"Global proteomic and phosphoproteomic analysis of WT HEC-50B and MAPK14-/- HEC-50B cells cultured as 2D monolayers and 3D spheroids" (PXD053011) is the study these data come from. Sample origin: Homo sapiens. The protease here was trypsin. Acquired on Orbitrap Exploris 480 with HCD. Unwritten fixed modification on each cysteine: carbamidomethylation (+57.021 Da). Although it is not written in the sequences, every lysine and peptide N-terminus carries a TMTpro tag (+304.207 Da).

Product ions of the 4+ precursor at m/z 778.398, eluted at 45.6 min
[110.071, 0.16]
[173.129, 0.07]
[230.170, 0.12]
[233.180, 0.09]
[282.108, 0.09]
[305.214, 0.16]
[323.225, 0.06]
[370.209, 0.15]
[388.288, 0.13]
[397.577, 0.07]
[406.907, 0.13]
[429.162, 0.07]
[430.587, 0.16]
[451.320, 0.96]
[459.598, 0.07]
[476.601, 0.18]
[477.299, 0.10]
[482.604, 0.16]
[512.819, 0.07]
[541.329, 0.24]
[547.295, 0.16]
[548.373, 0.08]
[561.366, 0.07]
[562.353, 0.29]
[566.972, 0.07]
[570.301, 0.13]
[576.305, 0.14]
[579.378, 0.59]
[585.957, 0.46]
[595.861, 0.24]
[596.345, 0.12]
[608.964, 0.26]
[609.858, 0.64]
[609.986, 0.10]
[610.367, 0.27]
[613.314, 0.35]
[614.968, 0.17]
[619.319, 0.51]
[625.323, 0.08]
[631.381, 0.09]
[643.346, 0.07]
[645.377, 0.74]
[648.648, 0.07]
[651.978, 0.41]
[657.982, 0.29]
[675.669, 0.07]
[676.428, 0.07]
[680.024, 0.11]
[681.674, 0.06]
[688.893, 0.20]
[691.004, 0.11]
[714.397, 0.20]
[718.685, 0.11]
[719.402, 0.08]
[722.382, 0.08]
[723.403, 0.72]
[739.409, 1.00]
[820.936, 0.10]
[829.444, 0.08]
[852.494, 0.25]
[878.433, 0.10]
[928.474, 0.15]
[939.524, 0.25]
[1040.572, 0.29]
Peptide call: KSEAGHASS[+79.9663]PDSEVTSLCQK
Confidence: 0.98
Other contenders: nothing close
Mods: phosphorylation on S9 | Chemical formula: C109[13C]21H216N29[15N]6O47PS | Monoisotopic mass: 3109.5573 Da | Source protein: Zinc finger CCHC domain-containing protein 8 (ZCCHC8, Q6NZY4) | Order not fixed by the main ion series: K1-E3, S9-D11
Fragment annotation:
ion	m/z
y3	739.41
y1	451.32
b7^2+	645.38
b9-98^2+	723.40
b6^2+	609.86
y2	579.38
b11^3+	585.96
b13^3+	657.98
y2-17	562.35
y6	1040.57
y5	939.52
y4	852.49
b5^2+	541.33
b8^2+	688.89
b12^3+	614.97
tag ion	305.21
b7^3+	430.59
H immonium	110.07
y3^2+	370.21
b6^3+	406.91
b14^3+	691.00
b11^2+	878.43
b3^2+	477.30
y3-17	722.38
b11-98^2+	829.44
internal-PDSE	429.16
y2-18	561.37
b4^2+	512.82
b8^3+	459.60